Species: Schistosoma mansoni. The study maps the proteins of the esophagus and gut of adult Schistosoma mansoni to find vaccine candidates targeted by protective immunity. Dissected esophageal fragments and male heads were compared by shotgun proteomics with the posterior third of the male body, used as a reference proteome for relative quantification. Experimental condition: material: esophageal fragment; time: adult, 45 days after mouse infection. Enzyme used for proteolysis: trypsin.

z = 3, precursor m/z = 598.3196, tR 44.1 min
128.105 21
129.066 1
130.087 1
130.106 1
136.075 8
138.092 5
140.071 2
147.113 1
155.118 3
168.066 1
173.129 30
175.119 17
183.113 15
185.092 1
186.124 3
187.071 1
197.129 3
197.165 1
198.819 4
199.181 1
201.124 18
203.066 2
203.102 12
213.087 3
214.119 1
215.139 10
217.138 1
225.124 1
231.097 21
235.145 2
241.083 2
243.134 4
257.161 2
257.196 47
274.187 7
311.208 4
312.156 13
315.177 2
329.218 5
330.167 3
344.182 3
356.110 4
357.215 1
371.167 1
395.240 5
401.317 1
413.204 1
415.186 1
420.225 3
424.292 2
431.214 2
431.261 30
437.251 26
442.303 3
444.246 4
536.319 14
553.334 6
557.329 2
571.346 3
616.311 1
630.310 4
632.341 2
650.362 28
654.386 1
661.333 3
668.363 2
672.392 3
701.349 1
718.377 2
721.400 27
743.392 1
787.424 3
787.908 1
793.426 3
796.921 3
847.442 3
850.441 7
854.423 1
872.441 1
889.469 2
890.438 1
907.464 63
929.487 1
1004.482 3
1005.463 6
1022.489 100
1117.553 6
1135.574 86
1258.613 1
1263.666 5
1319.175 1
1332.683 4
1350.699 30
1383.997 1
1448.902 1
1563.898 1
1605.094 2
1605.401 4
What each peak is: 175.119: y1 +R; 274.187: y2 +V; 437.251: y3 +Y; 536.319: y4 +V; 650.362: y5 +N; 721.400: y6 +A; 850.441: y7 +E; 907.464: y8 +G; 1022.489: y9 +D; 1135.574: y10 +L; 1263.666: y11 +K; 632.341: y11++; 1350.699: y12 +S; 796.921: y14++ +EI; 847.442: y15++ +T; 201.124: b2 +VT; 330.167: b3 +E; 257.161: y2-NH3; 420.225: y3-NH3; 890.438: y8-NH3; 1004.482: y9-H2O; 1005.463: y9-NH3; 1117.553: y10-H2O; 1332.683: y12-H2O; 787.908: y14-H2O++; 183.113: b2-H2O; 312.156: b3-H2O; 173.129: a2; 186.124: int(NV-CO); 187.071: int(GE); 203.102: int(TE-CO); 213.087: int(TE-H2O); 214.119: int(NV); 215.139: int(EI-CO); 225.124: int(EI-H2O); 231.097: int(TE); 243.134: int(EI); 311.208: int(ISK-H2O); 329.218: int(ISK); 344.182: int(TEI); 357.215: int(KLD); 415.186: int(LDGE); 431.214: int(TEIS); 442.303: int(ISKL); 444.246: int(SKLD); 136.075: imm Y
Peptide call: VTEISKLDGEANVYVR (confident)
Molecular formula: C78H129N21O27 | Backbone bonds with an ion: 15 of 15 | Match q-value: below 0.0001 | Species: Schistosoma mansoni | Precursor neutral mass: 1791.937 Da | Order not fixed by the main ion series: none